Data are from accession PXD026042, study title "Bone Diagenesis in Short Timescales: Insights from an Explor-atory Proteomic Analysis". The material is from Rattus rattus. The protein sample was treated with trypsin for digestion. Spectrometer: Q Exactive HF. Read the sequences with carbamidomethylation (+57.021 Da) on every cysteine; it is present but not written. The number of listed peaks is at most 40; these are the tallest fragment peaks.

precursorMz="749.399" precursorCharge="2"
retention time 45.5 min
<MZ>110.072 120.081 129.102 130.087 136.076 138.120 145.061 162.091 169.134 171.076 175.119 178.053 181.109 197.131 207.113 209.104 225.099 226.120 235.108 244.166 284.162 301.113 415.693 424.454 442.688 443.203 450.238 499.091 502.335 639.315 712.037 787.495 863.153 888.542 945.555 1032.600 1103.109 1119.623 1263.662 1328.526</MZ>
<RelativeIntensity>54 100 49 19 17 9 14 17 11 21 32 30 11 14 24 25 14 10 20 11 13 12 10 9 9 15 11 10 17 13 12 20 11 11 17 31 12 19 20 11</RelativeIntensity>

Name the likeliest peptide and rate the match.
FSGSSSGTTAILTIR
How sure: 0.99

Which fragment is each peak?
| m/z | ion |
|---|---|
| 120.081 | F immonium |
| 175.119 | y(1) |
| 1032.600 | y(10) |
| 207.113 | a(2) |
| 1263.662 | y(13) |
| 787.495 | y(7) |
| 235.108 | b(2) |
| 1119.623 | y(11) |
| 945.555 | y(9) |
| 502.335 | y(4) |
| 888.542 | y(8) |